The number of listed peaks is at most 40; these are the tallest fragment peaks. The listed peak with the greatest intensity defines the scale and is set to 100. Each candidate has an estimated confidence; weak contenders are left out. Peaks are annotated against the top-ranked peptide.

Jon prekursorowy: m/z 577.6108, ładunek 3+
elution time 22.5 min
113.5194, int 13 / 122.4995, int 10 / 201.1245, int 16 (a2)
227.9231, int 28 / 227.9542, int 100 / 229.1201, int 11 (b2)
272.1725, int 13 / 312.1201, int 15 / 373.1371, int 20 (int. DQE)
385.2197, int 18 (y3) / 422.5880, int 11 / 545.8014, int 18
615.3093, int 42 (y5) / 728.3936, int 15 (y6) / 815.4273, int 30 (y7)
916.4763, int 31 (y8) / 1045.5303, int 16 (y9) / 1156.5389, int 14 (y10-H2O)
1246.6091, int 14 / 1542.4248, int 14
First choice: IDQEAEETSLTETHK
Est. probability: 0.99
Mods: none | Chemical formula: C71H115N19O31 | Monoisotopic mass: 1729.8006 Da | Error: +5.7 ppm | Backbone bonds with an ion: 7 of 14 | Order not shown by the fragments: I1-D2, Q3-E6, T11-E12, T13-K15

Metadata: The study's record names Mus musculus and Heterocephalus glaber. Experimental condition: extract: in-gel tryptic digest. Protease for the digest: trypsin. The fragmentation method was HCD, and the measurements were made on Orbitrap Exploris 480.